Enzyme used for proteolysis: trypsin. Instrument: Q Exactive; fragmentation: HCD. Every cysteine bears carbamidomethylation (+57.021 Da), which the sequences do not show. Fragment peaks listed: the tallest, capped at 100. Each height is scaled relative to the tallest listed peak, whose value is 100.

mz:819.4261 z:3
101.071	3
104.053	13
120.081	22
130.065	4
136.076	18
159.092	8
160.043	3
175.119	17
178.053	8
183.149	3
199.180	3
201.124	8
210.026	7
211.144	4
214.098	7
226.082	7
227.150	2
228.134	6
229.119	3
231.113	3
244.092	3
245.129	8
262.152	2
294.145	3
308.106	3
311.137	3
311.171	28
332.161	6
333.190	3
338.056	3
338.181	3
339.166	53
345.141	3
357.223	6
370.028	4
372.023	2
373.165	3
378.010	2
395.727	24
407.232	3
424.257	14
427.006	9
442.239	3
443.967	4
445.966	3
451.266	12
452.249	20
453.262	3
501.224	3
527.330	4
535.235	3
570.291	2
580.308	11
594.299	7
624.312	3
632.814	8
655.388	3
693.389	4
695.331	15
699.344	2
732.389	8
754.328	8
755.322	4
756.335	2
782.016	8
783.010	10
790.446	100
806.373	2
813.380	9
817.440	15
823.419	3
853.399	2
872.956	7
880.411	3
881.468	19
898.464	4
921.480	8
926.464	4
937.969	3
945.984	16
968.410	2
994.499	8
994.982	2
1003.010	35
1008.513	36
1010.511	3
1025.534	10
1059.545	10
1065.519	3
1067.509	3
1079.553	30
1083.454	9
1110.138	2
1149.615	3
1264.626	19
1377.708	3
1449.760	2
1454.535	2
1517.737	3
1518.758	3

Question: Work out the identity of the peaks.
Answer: y(6) = 790.446 | b(3) = 339.166 | y(8) = 1008.513 | y(17)^2 = 1003.010 | y(9) = 1079.553 | a(3) = 311.171 | y(6)^2 = 395.727 | b(4) = 452.249 | y(15)^2 = 881.468 | b(11) = 1264.626 | imm Y = 136.076 | y(1) = 175.119 | y(16)^2 = 945.984 | b(6) = 695.331 | y(14)^2 = 817.440 | a(4) = 424.257 | imm M = 104.053 | y(3) = 451.266 | y(4) = 580.308 | y(18)^2 = 1059.545 | y(7) = 921.480 | b(18)-H2O^2 = 994.499 | b(11)^2 = 632.814 | internal DI-CO = 201.124 | y(12)^2 = 732.389 | y(15)-NH3^2 = 872.956 | b(2) = 226.082 | internal NL = 228.134 | y(5) = 693.389 | internal PL = 211.144 | b(14)-NH3 = 1518.758 | imm Q = 101.071 | b(10) = 1149.615 | y(2) = 338.181 | b(8) = 880.411 | internal DI = 229.119 | b(11)-NH3^2 = 624.312 | b(12) = 1377.708 | internal PL-CO = 183.149 | internal NE = 244.092 | internal GLRD = 442.239 | b(18)-NH3^2 = 994.982 | b(7)-NH3 = 806.373

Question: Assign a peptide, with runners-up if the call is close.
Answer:
1. (-17.03)-QNLLNEQGLRDIASMPLELYR, probability 99%

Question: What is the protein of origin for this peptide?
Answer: VWFA domain-containing protein (COL6A2, A0ABI8AFK9), residues 198 to 218.